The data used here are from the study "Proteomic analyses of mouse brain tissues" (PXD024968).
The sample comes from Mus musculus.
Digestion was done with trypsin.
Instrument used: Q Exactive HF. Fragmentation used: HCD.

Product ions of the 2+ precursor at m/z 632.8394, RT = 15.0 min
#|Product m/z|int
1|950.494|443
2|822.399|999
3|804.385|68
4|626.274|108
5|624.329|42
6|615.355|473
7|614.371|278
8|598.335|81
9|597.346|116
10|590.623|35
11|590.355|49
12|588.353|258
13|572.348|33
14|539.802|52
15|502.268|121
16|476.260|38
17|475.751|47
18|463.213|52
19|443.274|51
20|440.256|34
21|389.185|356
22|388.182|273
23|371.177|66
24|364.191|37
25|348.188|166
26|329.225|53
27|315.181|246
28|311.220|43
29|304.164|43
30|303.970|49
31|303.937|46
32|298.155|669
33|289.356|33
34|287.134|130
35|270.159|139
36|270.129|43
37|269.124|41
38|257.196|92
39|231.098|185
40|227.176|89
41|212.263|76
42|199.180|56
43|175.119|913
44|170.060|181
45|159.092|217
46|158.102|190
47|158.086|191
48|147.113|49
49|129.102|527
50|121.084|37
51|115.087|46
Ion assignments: y8+ 822.399 | b2-NH3+ 298.155 | y1-H2O+ 129.102 | y9+ 950.494 | b2+ 315.181 | imm. W 159.092 | y4+ 348.188 | y6+ 626.274 | y8-H2O+ 804.385 | y5+ 463.213 | y10++ 539.802 | b3+ 443.274 | y1+ 147.113 | y9++ 475.751 | precursor-NH3++ 624.329
Likeliest peptide: WKKPVYDGGSK
Match confidence: confident, 99%
Monoisotopic mass: 1263.6612 Da | Precursor mass error: +2.4 ppm | Bond coverage: 7 of 10 | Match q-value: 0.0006 | From protein: Titin (Ttn, A2ASS6) | Residues: 26412-26422 | Protein's organism: Mus musculus | Neutral mass: 1263.664 Da | Stretches of unproven order: P4-V5, G8-S10